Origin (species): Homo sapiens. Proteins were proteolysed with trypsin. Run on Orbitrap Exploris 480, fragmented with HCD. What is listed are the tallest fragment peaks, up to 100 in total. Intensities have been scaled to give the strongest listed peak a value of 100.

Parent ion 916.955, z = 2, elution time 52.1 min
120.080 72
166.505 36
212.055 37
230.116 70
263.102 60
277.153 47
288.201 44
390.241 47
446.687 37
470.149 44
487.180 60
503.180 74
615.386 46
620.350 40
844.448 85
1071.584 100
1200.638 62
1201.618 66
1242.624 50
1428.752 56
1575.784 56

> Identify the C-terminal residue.
R (arginine).

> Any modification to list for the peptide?
Nope.

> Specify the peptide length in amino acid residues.
15 residues in total.

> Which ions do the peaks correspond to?
y2 at 288.201; y5 at 615.386; y7 at 844.448; y9 at 1071.584; y10 at 1200.638; y12 at 1428.752; y13 at 1575.784; b4-NH3 at 503.180; a2 at 230.116; internal FD at 263.102; immonium F at 120.080

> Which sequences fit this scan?
QEFDLENINDVVEIR
Confidence: confident, 99%

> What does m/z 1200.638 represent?
That peak, m/z 1200.638, is y10: the last 10 residues (ENINDVVEIR), charge 1+.

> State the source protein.
Enteropeptidase (TMPRSS15, P98073), residues 569 to 583.